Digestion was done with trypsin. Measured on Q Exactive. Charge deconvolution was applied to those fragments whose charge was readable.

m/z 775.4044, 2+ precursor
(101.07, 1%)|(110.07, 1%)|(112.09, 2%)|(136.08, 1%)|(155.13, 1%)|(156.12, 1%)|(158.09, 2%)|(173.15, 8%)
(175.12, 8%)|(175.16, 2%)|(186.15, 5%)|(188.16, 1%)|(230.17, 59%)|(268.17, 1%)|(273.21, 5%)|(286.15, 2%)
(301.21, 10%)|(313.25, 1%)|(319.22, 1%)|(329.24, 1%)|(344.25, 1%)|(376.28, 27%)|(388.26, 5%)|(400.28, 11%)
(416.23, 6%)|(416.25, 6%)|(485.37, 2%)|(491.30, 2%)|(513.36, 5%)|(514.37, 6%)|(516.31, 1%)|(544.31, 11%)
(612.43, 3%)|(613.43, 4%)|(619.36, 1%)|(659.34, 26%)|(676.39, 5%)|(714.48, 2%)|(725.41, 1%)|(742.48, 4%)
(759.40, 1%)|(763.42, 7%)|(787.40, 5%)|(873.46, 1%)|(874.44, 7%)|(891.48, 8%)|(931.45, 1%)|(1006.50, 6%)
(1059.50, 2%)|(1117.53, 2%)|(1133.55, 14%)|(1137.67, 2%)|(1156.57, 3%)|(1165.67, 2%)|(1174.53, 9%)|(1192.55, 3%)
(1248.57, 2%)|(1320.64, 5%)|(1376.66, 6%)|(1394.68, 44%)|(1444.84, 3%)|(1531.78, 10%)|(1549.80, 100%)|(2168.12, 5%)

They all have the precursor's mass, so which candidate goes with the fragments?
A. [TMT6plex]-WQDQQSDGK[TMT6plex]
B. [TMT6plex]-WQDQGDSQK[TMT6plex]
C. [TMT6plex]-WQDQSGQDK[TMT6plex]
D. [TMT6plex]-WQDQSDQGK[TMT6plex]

C, [TMT6plex]-WQDQSGQDK[TMT6plex]. Matched b and y ions per candidate: 10 for A, 9 for B, 15 for C and 12 for D.

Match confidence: 0.99
Interpreted peaks: 101.07 = immonium Q, 230.17 = cleaved tag, 376.28 = y1, 388.26 = a1, 416.25 = b1, 491.30 = y2, 516.31 = a2, 544.31 = b2, 619.36 = y3, 659.34 = b3, 676.39 = y4, 759.40 = a4, 763.42 = y5, 787.40 = b4, 873.46 = y6-H2O, 874.44 = b5, 891.48 = y6, 931.45 = b6, 1006.50 = y7, 1059.50 = b7, 1117.53 = y8-NH3, 1174.53 = b8, 1549.80 = precursor